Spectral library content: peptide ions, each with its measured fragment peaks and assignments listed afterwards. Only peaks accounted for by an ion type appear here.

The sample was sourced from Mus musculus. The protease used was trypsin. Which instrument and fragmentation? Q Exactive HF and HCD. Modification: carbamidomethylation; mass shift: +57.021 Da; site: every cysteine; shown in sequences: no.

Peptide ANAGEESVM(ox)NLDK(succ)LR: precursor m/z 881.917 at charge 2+
102.055 9 immonium E
129.066 9 int AG
158.092 12 a2
169.060 18 b2-NH3
175.119 56 y1
186.087 100 b2
187.071 20 int GE
243.108 9 int NAG
257.124 26 b3
258.107 20 int AGE
259.090 10 int EE
288.202 33 y2
297.119 25 b4-NH3
314.145 11 b4
316.111 12 int GEE
387.150 14 int AGEE
443.185 10 b5
499.289 8 y3-NH3
516.313 37 y3
555.200 8 b6-NH3
631.341 41 y4
744.424 14 y5
858.468 31 y6
941.504 31 y7-CH4SO
1005.505 28 y7
1040.572 13 y8-CH4SO
1104.563 9 y8
1127.606 22 y9-CH4SO
1191.602 21 y9
1256.642 13 y10-CH4SO
1320.651 12 y10
How sure: near certain, 99%

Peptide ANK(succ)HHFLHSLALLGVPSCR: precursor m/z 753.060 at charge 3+
110.072 54 immonium H
120.081 17 immonium F
175.119 34 y1
199.181 12 int LL-CO
201.124 11 int SL
227.175 12 int LL
414.199 11 b3
502.207 19 y4-NH3
519.235 62 y4
543.268 20 b8^2
577.778 34 b9-H2O^2
586.785 36 b9^2
618.307 13 y5
634.323 27 b10-H2O^2
643.326 22 b10^2
675.326 100 y6
678.846 67 b11^2
735.386 24 b12^2
788.411 49 y7
901.494 30 y8
948.471 14 b7
972.532 28 y9
1172.650 10 y11
How sure: near certain, 99%